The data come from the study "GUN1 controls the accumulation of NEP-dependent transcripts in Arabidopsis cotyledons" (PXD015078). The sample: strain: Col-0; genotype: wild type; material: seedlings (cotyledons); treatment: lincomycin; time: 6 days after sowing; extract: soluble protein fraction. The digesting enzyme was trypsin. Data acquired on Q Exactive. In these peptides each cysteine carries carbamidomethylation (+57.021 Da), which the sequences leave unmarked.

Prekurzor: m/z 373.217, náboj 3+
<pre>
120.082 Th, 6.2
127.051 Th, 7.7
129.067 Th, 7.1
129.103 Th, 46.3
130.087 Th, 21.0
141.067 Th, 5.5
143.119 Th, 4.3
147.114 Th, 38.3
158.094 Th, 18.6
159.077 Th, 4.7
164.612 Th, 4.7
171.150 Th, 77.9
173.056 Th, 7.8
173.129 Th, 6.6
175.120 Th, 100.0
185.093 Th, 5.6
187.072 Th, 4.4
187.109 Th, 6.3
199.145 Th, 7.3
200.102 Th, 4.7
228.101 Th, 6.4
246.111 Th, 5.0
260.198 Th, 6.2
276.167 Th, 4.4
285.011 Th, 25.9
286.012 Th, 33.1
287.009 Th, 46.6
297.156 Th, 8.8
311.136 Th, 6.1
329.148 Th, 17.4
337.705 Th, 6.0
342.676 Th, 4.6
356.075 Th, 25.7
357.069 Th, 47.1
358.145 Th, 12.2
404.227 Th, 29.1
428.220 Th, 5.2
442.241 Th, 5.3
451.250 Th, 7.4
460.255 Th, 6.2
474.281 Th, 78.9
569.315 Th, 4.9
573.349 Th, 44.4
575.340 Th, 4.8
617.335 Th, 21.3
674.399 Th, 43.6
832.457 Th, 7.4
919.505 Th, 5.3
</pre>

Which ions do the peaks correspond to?
int GT-H2O 141.067 | y1-NH3 158.094 | int GT 159.077 | a2 171.150 | y1 175.120 | int VS 187.109 | b2 199.145 | int SGT-H2O 228.101 | int SGT 246.111 | y6++ 337.705 | y9-H2O++ 451.250 | y9++ 460.255 | y4 474.281 | y5 573.349 | y6 674.399 | y9 919.505

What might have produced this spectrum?
- VVSGTTVGNKR (near certain, 99%)

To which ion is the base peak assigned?
At m/z 175.120: y1, corresponding to the last residue (R), charge 1+.

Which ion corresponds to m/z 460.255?
Ion y9++ is the peak at m/z 460.255: the last 9 residues (SGTTVGNKR), charge 2+.